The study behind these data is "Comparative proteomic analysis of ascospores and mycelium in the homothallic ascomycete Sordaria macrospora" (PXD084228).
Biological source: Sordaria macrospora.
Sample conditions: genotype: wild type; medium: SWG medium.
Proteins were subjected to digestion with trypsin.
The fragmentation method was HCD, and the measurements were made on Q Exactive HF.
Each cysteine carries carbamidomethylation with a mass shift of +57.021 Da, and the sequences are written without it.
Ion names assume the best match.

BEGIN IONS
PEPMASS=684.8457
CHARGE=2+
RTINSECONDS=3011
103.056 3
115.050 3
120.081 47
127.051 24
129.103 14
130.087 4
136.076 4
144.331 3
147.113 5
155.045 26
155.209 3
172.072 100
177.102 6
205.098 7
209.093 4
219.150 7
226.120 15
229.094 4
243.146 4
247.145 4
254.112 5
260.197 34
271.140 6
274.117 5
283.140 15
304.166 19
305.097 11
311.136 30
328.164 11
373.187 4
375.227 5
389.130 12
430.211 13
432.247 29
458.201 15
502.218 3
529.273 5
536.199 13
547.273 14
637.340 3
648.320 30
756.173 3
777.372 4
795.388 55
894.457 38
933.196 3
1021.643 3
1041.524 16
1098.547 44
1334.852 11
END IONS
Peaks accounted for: [(147.11, "y1 +K"), (260.20, "y2 +L"), (375.23, "y3 +D"), (432.25, "y4 +G"), (547.27, "y5 +N[Deamidated]"), (648.32, "y6 +T"), (795.39, "y7 +F"), (894.46, "y8 +V"), (1041.52, "y9 +F"), (1098.55, "y10 +G"), (172.07, "b2 +GN"), (271.14, "b3 +V"), (328.16, "b4 +G"), (129.10, "y1-18"), (130.09, "y1-17"), (777.37, "y7-18"), (155.05, "b2-17"), (254.11, "b3-17"), (311.14, "b4-17"), (458.20, "b5-17"), (243.15, "a3"), (177.10, "int(GF-28)"), (205.10, "int(GF)"), (219.15, "int(FV-28)"), (247.15, "int(FV)"), (304.17, "int(VGF)"), (389.13, "int(TN[Deamidated]GD)"), (120.08, "Imm-F")]
ID: GNVGFVFTN[Deamidated]GDLK (confident, 99%)
Modified residues: deamidation on N9
Formula: C62H93N15O20
Calculated mass: 1367.6721 Da
Precursor mass error: +3.4 ppm
Cleavages seen: 11 of 12
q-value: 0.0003
Source protein: 60S acidic ribosomal protein P0 (SMACR_00356, A0A8S8ZQ76)
Location: 82-94
Order not shown by the fragments: G1-N2